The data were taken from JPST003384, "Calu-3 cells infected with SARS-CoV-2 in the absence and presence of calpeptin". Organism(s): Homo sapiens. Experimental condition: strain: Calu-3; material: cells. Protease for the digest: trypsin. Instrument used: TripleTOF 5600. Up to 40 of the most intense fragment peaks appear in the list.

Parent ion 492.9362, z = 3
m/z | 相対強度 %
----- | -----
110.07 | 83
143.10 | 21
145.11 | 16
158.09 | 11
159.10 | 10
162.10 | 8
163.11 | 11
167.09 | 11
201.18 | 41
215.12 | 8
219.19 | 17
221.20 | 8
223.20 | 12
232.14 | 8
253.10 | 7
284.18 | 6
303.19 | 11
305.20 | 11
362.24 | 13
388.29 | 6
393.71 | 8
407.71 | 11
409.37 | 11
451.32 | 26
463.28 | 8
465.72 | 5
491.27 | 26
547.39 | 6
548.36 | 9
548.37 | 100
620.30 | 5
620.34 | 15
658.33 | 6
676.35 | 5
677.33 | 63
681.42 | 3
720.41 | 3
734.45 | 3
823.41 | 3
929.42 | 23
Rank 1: (itraq8)-GEEGHDPK(itraq8)
Est. probability: 0.98
Modified residues: an iTRAQ 8-plex tag on the N-terminus and an iTRAQ 8-plex tag on K8 | Molecular formula: C49[13C]14H101N17[15N]2O21 | Calculated monoisotopic mass: 1475.7830 Da | Precursor mass error: +2.6 ppm | Matched intensity: 50% | Bond coverage: 4 of 7 | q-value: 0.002 | Source protein: Heterogeneous nuclear ribonucleoprotein A3 (HNRNPA3, P51991) | Position in protein: 22-29 | Organism: Homo sapiens
Peak annotations: 110.07 [immonium H]; 451.32 [y(1)]; 463.28 [a(2)]; 491.27 [b(2)]; 548.37 [y(2)]; 677.33 [b(4)]; 929.42 [b(6)]